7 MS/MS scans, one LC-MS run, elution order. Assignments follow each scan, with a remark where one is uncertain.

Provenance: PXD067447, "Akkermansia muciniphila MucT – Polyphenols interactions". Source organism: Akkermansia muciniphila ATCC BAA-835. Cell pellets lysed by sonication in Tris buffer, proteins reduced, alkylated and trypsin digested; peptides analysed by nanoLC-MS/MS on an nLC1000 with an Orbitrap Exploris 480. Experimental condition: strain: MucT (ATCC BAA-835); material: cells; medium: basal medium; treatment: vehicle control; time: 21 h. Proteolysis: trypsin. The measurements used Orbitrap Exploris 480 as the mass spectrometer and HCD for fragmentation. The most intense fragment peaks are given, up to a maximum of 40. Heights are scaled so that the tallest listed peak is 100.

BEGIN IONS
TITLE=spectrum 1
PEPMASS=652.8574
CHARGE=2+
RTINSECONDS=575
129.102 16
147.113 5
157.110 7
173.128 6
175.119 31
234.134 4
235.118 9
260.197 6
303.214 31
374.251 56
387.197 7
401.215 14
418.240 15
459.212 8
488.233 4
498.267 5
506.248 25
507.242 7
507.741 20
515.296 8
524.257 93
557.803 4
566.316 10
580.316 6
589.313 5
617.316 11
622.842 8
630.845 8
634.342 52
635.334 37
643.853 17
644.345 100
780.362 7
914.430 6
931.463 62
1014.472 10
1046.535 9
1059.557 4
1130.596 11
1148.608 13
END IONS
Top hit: RGIGPTYADKAR - 90%
Formula: C56H93N19O17
Backbone bonds with an ion: 4 of 11
Fragment matches: y1 (175.12), y3 (374.25), y11 (1148.61), b9 (931.46), b10 (1059.56), b11 (1130.60), y1-H2O (157.11), b9-NH3 (914.43), prec-H2O 2+ (643.85), prec-NH3 2+ (644.35)

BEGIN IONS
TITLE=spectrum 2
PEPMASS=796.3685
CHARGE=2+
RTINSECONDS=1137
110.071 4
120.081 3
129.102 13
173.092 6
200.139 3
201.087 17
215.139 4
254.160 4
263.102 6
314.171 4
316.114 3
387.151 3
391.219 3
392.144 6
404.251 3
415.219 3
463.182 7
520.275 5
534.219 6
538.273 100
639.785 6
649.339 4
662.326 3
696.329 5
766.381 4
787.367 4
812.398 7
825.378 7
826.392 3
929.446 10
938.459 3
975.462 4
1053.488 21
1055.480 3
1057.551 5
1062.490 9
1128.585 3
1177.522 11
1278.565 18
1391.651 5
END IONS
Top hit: AEITDSYYNMKEK - 99%
Formula: C69H106N16O25S
Backbone bonds with an ion: 8 of 12
Fragment matches: y3 (404.25), y5 (649.34), y6 (812.40), y7 (975.46), y8 (1062.49), y9 (1177.52), y10 (1278.57), y10 2+ (639.79), y11 (1391.65), y11 2+ (696.33), b2 (201.09), b3 (314.17), b4 (415.22), y1-H2O (129.10), a2 (173.09), prec-H2O 2+ (787.37)
Probably co-isolated: FDEAAKYIDPRHE (2+, m/z 795.88): b2 (263.10), b3 (392.14), b4 (463.18), b5 (534.22), y4 (538.27), y6 (766.38), b7 (825.38), y7 (929.45), b8 (938.46), b9 (1053.49), y9 (1128.59)

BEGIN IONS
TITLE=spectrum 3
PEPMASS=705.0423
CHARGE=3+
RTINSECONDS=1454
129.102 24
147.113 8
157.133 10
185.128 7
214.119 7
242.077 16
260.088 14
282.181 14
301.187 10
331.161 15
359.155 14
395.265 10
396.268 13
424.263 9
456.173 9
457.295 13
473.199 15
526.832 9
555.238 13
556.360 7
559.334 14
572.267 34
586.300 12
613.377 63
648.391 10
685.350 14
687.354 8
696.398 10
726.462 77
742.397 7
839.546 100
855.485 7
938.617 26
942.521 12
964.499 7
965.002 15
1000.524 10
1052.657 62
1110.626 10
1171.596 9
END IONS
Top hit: FPVRGANLSPSAQNDLEVAK - 90%
Formula: C92H149N27O30
Backbone bonds with an ion: 4 of 19
Fragment matches: y1 (147.11), y11 (1171.60), y11 2+ (586.30), b7 (742.40), b8 (855.49), b9 (942.52), y1-H2O (129.10)
Probably co-isolated: DSGVNVIIGVRPGK (2+, m/z 705.91): b3 (260.09), y3 (301.19), b4 (359.16), b5 (473.20), b6 (572.27), y6 (613.38), b7 (685.35), y7 (726.46), y8 (839.55), y9 (938.62), y10 (1052.66), b11 (1110.63)

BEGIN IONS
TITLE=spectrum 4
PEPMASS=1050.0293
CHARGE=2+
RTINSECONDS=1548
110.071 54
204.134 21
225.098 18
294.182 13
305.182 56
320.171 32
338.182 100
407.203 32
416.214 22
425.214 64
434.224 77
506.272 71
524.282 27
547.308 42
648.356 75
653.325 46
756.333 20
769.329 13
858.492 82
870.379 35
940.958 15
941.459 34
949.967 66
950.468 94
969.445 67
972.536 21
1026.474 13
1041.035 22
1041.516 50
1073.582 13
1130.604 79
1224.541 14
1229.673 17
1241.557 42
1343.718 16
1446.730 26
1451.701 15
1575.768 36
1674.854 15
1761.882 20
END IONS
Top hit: SIHSVECNVGTNPITIETGK - 99%
Formula: C88H147N25O32S
Backbone bonds with an ion: 16 of 19
Fragment matches: y2 (204.13), y3 (305.18), y4 (434.22), y5 (547.31), y6 (648.36), y8 (858.49), y9 (972.54), y10 (1073.58), y11 (1130.60), y12 (1229.67), y13 (1343.72), y14 (1446.73), y15 (1575.77), y17 (1761.88), y18 2+ (949.97), b3 (338.18), b4 (425.21), b5 (524.28), b6 (653.33), b7 (756.33), b8 (870.38), b9 (969.45), b10 (1026.47), b12 (1241.56), b14 (1451.70), y4-H2O (416.21), y18-H2O 2+ (940.96), y18-NH3 2+ (941.46), b3-H2O (320.17), b4-H2O (407.20), b5-H2O (506.27), b12-NH3 (1224.54), prec-NH3 2+ (1041.52), int HS (225.10), immonium H (110.07), y18 2+ iso1 (950.47)

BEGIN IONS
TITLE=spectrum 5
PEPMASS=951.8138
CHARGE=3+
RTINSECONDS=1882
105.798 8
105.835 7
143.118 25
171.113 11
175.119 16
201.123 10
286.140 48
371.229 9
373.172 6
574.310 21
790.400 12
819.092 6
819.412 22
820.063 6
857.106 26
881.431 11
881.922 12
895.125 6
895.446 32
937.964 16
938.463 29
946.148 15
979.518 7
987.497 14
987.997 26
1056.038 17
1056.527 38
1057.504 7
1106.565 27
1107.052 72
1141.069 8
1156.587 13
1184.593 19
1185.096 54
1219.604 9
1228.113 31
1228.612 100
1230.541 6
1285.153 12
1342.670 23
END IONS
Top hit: GIDISGVTHVINYRVPENAEDYVHR - 90%
Formula: C125H193N37O40
Backbone bonds with an ion: 8 of 24
Fragment matches: y1 (175.12), y4 (574.31), y15 2+ (937.96), y16 2+ (987.50), y20 2+ (1184.59), y21 2+ (1228.11), b2 (171.11), b3 (286.14), b10 (979.52), y21-NH3 2+ (1219.60), a2 (143.12), prec-NH3 3+ (946.15), int DISG (373.17), y15 2+ iso1 (938.46), y16 2+ iso1 (988.00), y20 2+ iso1 (1185.10)

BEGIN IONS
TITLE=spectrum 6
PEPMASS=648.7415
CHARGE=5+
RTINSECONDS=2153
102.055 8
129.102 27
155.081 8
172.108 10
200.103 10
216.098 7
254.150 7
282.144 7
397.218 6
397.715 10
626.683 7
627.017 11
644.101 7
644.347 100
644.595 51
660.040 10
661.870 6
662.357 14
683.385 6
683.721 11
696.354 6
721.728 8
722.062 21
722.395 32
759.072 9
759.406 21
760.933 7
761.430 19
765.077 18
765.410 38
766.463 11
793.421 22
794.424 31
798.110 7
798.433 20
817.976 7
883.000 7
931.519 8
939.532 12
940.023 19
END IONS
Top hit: TNYGVPKPDKNKEHVPFDEIGIVWESIK - 60%
Fragment matches: y5 (662.36), y6 (761.43), y8 (931.52), b2 (216.10), y1-H2O (129.10), y5-H2O (644.35), int GVP (254.15), immonium E (102.06)

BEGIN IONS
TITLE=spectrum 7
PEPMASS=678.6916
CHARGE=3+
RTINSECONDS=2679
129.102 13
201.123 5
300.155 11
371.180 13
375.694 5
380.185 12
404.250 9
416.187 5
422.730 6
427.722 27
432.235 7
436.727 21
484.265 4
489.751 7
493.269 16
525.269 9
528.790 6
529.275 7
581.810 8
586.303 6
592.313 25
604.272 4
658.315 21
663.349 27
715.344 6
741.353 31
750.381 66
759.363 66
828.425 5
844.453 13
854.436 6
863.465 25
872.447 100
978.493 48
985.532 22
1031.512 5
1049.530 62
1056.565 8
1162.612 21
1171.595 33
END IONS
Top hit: SRGDLETLLADLSAGMKEK - 99%
Formula: C85H148N24O31S
Backbone bonds with an ion: 12 of 18
Fragment matches: y3 (404.25), y5 (592.31), y6 (663.35), y7 (750.38), y7 2+ (375.69), y8 (863.47), y8 2+ (432.24), y9 (978.49), y9 2+ (489.75), y10 (1049.53), y10 2+ (525.27), y11 (1162.61), y11 2+ (581.81), b4 (416.19), b5 (529.28), b6 (658.32), b7 (759.36), b7 2+ (380.19), b8 (872.45), b8 2+ (436.73), b9 (985.53), b9 2+ (493.27), b10 (1056.57), b10 2+ (528.79), b11 (1171.60), b11 2+ (586.30), y1-H2O (129.10), y10-H2O (1031.51), b7-H2O (741.35), b7-H2O 2+ (371.18), b8-H2O (854.44), b8-H2O 2+ (427.72), b9-H2O 2+ (484.27), a8 (844.45), int LS (201.12), int LAD (300.16)